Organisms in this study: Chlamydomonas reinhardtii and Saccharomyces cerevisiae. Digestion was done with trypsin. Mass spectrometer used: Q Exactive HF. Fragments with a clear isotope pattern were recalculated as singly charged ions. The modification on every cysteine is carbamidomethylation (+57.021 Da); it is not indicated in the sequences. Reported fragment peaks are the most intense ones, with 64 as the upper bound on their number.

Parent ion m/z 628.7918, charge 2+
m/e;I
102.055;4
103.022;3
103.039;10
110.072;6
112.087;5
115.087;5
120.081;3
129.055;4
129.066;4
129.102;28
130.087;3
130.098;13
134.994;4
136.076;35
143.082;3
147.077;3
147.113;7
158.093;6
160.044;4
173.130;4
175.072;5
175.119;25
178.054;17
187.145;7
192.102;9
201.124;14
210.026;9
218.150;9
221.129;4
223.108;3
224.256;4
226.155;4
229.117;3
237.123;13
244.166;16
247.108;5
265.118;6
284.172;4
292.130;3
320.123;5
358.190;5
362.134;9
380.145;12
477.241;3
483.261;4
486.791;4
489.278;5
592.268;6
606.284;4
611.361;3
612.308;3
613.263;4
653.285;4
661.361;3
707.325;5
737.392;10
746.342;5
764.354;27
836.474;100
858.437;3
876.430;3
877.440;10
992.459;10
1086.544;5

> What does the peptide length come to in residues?
11 residues in total.

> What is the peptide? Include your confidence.
* YTDIGTETSNR, probability 99%

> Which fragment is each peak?
- Imm-Y, 136.076
- y7, 764.354
- y1, 175.119
- a2, 237.123
- b3, 380.145
- y9, 992.459
- y8, 877.440
- b3-H2O, 362.134
- y1-NH3, 158.093
- b2, 265.118
- b2-H2O, 247.108
- y7-H2O, 746.342
- Imm-R-NH3, 112.087
- y6, 707.325
- Imm-E, 102.055
- y5, 606.284
- y4, 477.241

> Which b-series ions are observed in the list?
b2 and b3.

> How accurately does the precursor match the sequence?
The calculated value is m/z 628.7913, and the resulting error is +0.8 ppm.

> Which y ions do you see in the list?
y1, y4, y5, y6, y7, y8 and y9.